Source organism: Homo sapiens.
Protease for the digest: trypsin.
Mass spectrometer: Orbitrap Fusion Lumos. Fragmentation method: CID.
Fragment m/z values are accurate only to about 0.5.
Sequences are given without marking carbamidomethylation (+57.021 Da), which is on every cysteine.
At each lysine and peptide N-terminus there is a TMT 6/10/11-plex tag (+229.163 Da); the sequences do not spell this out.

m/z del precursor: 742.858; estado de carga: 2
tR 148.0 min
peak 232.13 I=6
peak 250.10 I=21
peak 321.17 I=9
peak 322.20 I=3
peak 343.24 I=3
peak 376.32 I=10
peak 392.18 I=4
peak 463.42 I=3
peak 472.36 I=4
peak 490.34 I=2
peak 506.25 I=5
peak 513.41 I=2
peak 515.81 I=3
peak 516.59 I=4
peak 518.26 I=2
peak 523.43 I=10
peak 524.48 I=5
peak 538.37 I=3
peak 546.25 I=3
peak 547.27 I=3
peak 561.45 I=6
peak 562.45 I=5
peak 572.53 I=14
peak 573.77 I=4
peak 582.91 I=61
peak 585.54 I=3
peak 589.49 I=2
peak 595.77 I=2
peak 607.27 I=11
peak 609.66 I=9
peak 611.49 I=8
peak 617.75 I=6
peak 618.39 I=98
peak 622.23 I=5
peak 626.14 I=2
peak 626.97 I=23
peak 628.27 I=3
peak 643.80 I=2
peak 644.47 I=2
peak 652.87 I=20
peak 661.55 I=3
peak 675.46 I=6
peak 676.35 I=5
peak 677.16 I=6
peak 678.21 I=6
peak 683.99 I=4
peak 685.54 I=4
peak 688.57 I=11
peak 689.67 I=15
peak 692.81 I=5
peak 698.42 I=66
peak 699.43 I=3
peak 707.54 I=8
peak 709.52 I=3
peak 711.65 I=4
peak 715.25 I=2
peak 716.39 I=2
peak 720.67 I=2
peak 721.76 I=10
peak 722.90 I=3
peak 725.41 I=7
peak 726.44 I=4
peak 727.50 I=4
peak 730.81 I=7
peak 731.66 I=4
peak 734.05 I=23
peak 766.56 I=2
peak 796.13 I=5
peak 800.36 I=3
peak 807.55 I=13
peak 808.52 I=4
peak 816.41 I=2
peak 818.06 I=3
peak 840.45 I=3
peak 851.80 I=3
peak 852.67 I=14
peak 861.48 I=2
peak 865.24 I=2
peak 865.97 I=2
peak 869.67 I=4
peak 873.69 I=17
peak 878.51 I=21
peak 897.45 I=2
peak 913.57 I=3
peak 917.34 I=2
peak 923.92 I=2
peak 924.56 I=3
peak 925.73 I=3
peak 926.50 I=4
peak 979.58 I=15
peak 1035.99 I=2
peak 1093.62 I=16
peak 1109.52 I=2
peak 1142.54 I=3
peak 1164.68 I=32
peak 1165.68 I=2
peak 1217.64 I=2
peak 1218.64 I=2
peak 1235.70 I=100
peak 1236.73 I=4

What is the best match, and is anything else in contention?
LAFDMATNAACA (confidence 99%)

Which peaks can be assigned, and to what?
250.10 [y2] | 321.17 [y3] | 392.18 [y4] | 506.25 [y5] | 607.27 [y6] | 1142.54 [y11] | 343.24 [b1] | 561.45 [b3] | 807.55 [b5] | 878.51 [b6] | 979.58 [b7] | 1093.62 [b8] | 1164.68 [b9] | 1235.70 [b10] | 232.13 [y2-H2O] | 1217.64 [b10-H2O] | 1218.64 [b10-NH3] | 734.05 [precursor-H2O++] | 808.52 [b5 isotope] | 1165.68 [b9 isotope] | 1236.73 [b10 isotope]

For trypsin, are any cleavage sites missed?
No site was missed.

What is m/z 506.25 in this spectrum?
The peak at m/z 506.25 belongs to y5, i.e. the last 5 residues (NAACA), charge 1+.

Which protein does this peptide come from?
Osteoclast-stimulating factor 1 (OSTF1, Q92882), residues 175 to 186.

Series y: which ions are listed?
y2, y3, y4, y5, y6 and y11.